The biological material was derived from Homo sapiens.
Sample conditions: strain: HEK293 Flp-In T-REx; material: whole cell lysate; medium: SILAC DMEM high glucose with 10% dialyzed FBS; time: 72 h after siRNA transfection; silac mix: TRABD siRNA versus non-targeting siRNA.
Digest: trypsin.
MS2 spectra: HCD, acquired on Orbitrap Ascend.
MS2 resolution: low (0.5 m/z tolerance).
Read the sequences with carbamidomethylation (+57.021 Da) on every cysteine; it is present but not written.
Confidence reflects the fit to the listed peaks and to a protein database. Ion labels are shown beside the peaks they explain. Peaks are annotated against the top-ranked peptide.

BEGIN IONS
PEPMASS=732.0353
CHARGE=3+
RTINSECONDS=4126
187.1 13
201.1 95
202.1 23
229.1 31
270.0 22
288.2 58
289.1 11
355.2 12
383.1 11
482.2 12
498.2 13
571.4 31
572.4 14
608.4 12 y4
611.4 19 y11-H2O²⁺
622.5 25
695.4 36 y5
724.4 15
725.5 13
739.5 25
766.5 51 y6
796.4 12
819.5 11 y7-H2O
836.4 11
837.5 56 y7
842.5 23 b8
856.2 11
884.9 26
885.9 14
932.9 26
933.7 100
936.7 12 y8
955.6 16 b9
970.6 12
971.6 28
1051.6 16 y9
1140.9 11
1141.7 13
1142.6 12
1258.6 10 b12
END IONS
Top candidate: AGYTDK[+8.0142]VVIGMDVAASEFFR[+10.0083] (good, 90%)
Molecular formula: C86[13C]12H150N18[15N]6O30S
Monoisotopic mass: 2193.0895 Da
Precursor mass error: -2.5 ppm
Explained intensity: 27%
Backbone bonds with an ion: 8 of 19
Precursor neutral mass: 2193.084 Da
Order not shown by the fragments: A1-V8, G10-M11, E17-R20